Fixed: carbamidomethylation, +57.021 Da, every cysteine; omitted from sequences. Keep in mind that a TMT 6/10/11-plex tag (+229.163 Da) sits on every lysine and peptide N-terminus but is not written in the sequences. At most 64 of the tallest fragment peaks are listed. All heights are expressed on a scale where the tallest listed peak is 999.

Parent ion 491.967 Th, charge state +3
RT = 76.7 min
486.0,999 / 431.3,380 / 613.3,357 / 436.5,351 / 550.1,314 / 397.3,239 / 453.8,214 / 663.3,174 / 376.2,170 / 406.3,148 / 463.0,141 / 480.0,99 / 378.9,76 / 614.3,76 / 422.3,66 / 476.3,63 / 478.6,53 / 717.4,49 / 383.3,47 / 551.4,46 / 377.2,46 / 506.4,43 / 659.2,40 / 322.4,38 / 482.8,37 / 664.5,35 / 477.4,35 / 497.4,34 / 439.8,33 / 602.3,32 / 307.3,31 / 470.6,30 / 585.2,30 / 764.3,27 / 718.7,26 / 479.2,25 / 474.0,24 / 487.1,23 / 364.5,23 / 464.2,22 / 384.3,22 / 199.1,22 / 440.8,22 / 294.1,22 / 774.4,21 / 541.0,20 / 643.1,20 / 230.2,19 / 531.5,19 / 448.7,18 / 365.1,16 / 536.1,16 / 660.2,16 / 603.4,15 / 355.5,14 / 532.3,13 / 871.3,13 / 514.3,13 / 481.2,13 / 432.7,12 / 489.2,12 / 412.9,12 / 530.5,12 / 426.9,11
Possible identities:
1) FVHPTLSSK - 99%
Calculated monoisotopic mass: 1472.8757 Da; Share of listed intensity explained: 67%; Cleavages seen: 7 of 8; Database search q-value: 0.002; Observed mass: 1472.879 Da; Order not fixed by the main ion series: F1-V2
Fragment ions: 486.0 (prec-H2O 3+) | 431.3 (y6 2+) | 613.3 (b3) | 550.1 (b8 2+ or y3) | 397.3 (b5-H2O 2+) | 453.8 (b6-H2O 2+) | 663.3 (y4) | 376.2 (y1) | 406.3 (b5 2+) | 463.0 (b6 2+) | 614.3 (b3 iso1) | 476.3 (b2) | 506.4 (b7 2+) | 664.5 (y4 iso1) | 585.2 (a3) | 764.3 (y5)

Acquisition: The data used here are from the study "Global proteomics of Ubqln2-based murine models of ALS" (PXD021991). The study's record names Homo sapiens and Mus musculus. Experimental condition: material: hippocampus; tmt channels: Ubqln2 knockout and wild type littermates mixed; method: TMT10-plex SPS-MS3, Orbitrap Fusion; fraction: 7. Proteolysis: trypsin. Tandem mass spectra were obtained by CID. Fragment masses are of low resolution, good to about 0.5 m/z.